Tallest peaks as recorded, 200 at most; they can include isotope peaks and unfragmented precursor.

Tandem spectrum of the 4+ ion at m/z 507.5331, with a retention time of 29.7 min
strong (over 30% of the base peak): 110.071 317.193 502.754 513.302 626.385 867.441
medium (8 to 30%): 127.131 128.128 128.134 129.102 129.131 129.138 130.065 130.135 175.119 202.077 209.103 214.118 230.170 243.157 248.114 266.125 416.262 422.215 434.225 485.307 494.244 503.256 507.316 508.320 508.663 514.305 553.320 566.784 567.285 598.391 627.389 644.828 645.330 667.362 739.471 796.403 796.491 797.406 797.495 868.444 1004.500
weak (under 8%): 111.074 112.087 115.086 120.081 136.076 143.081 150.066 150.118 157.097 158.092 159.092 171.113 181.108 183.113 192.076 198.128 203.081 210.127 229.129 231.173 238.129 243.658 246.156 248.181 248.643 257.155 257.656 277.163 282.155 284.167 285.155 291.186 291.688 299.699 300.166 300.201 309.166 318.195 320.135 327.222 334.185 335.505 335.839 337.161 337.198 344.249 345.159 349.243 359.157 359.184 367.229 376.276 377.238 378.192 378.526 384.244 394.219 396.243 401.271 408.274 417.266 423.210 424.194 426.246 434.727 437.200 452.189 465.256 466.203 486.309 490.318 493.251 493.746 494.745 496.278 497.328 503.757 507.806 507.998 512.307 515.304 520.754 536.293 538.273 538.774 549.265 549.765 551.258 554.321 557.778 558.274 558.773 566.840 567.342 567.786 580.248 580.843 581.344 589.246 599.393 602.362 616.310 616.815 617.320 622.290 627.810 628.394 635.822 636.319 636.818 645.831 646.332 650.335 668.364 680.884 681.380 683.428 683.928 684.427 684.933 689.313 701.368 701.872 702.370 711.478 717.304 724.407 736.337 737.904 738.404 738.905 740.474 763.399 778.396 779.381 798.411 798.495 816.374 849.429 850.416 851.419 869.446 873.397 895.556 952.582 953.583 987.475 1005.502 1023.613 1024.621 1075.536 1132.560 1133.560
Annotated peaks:
m/z 175.119: y1
m/z 246.156: y2
m/z 317.193: y3
m/z 416.262: y4
m/z 553.320: y5
m/z 277.163: y5²⁺
m/z 667.362: y6
m/z 334.185: y6²⁺
m/z 796.403: y7
m/z 867.441: y8
m/z 434.225: y8²⁺
m/z 1004.500: y9
m/z 502.754: y9²⁺
m/z 335.505: y9³⁺
m/z 1075.536: y10
m/z 538.273: y10²⁺
m/z 359.184: y10³⁺
m/z 1132.560: y11
m/z 566.784: y11²⁺
m/z 378.192: y11³⁺
m/z 644.828: y13²⁺
m/z 701.368: y14²⁺
m/z 327.222: b1
m/z 513.302: b2
m/z 626.385: b3
m/z 739.471: b4
m/z 796.491: b5
m/z 895.556: b6
m/z 952.582: b7
m/z 1023.613: b8
m/z 580.843: b9²⁺
m/z 680.884: b11²⁺
m/z 737.904: b12²⁺
m/z 158.092: y1-NH3
m/z 229.129: y2-NH3
m/z 300.166: y3-NH3
m/z 536.293: y5-NH3
m/z 650.335: y6-NH3
m/z 778.396: y7-H2O
m/z 779.381: y7-NH3
m/z 849.429: y8-H2O
m/z 850.416: y8-NH3
m/z 987.475: y9-NH3
m/z 493.746: y9-H2O²⁺
m/z 494.244: y9-NH3²⁺
m/z 557.778: y11-H2O²⁺
m/z 558.274: y11-NH3²⁺
m/z 635.822: y13-H2O²⁺
m/z 636.319: y13-NH3²⁺
m/z 485.307: a2
m/z 598.391: a3
m/z 711.478: a4
m/z 115.086: int. AA-CO
m/z 129.102: int. GV-CO
m/z 143.081: int. AA
m/z 157.097: int. GV
m/z 171.113: int. IG
m/z 181.108: int. AH-CO
m/z 209.103: int. AH
m/z 214.118: int. GVG
m/z 266.125: int. GAH
m/z 285.155: int. GVGA
m/z 337.161: int. GAHA
m/z 422.215: int. NHVA
m/z 452.189: int. HAEN
m/z 110.071: Imm-H
m/z 112.087: Imm-R-NH3
m/z 159.092: Imm-W
m/z 230.170: cleaved tag
m/z 127.131: reporter
m/z 128.128: reporter
m/z 128.134: reporter
m/z 129.131: reporter
m/z 129.138: reporter
m/z 130.135: reporter
m/z 111.074: Imm-H M+1
m/z 231.173: cleaved tag M+1
m/z 318.195: y3 M+1
m/z 335.839: y9³⁺ M+1
m/z 378.526: y11³⁺ M+1
m/z 417.266: y4 M+1
m/z 434.727: y8²⁺ M+1
m/z 486.309: a2 M+1
m/z 494.745: y9-NH3²⁺ M+1
m/z 503.256: y9²⁺ M+1
m/z 503.757: y9²⁺ M+2
m/z 514.305: b2 M+1
m/z 515.304: b2 M+2
m/z 538.774: y10²⁺ M+1
m/z 554.321: y5 M+1
m/z 558.773: y11-NH3²⁺ M+1
m/z 567.285: y11²⁺ M+1
m/z 567.786: y11²⁺ M+2
m/z 581.344: b9²⁺ M+1
m/z 599.393: a3 M+1
m/z 627.389: b3 M+1
m/z 628.394: b3 M+2
m/z 636.818: y13-NH3²⁺ M+1
m/z 645.330: y13²⁺ M+1
m/z 645.831: y13²⁺ M+2
m/z 646.332: y13²⁺ M+3
m/z 668.364: y6 M+1
m/z 681.380: b11²⁺ M+1
m/z 701.872: y14²⁺ M+1
m/z 702.370: y14²⁺ M+2
m/z 738.404: b12²⁺ M+1
m/z 738.905: b12²⁺ M+2
m/z 740.474: b4 M+1
m/z 797.406: y7 M+1
m/z 797.495: b5 M+1
m/z 798.411: y7 M+2
m/z 798.495: b5 M+2
m/z 851.419: y8-NH3 M+1
m/z 868.444: y8 M+1
m/z 869.446: y8 M+2
m/z 953.583: b7 M+1
m/z 1005.502: y9 M+1
m/z 1024.621: b8 M+1
m/z 1133.560: y11 M+1
Match: [+229.1629]-PWLIGVGAHAENHVAAR, 99%
Mods: a TMT 6/10/11-plex tag on the N-terminus; Elemental formula: C89[13C]4H144N27[15N]O23; Share of listed intensity explained: 79%; Bonds covered: 16 of 16

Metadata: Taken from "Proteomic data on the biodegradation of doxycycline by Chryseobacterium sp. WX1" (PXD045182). Species: Chryseobacterium sp. P567. Protein cleavage by trypsin. Precursors were fragmented using HCD; instrument: Orbitrap Exploris 480.